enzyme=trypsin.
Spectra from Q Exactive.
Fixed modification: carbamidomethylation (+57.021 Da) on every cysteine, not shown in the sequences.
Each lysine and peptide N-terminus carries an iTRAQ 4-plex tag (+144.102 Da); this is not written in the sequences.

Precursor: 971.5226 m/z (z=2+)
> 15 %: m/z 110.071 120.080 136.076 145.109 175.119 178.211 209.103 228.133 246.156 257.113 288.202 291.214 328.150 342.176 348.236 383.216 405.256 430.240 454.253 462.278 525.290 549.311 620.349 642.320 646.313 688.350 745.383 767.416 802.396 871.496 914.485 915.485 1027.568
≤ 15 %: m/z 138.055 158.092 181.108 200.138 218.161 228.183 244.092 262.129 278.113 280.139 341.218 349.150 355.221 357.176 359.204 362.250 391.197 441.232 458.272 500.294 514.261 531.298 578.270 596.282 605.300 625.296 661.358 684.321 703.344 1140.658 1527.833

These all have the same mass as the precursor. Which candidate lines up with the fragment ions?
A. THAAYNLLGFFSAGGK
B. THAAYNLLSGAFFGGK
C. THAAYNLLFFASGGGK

Best fit: C

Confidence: 99%
Marked peaks: imm. H (110.07); imm. F (120.08); imm. Y (136.08); whole tag (145.11); int HA-28 (181.11); int NL-28 (200.14); int HA (209.10); a(1) (218.16); int NL (228.13); b(1) (246.16); int YN (278.11); int HAA (280.14); y(1) (291.21); int NLL (341.22); y(2) (348.24); int AYN (349.15); a(2) (355.22); b(2) (383.22); int YNL (391.20); y(3) (405.26); b(3) (454.25); y(4) (462.28); b(4) (525.29); y(5)-18 (531.30); y(5) (549.31); y(6) (620.35); b(5) (688.35); y(7) (767.42); b(6) (802.40); y(8) (914.49); b(7) (915.49); y(9) (1027.57); y(10) (1140.66)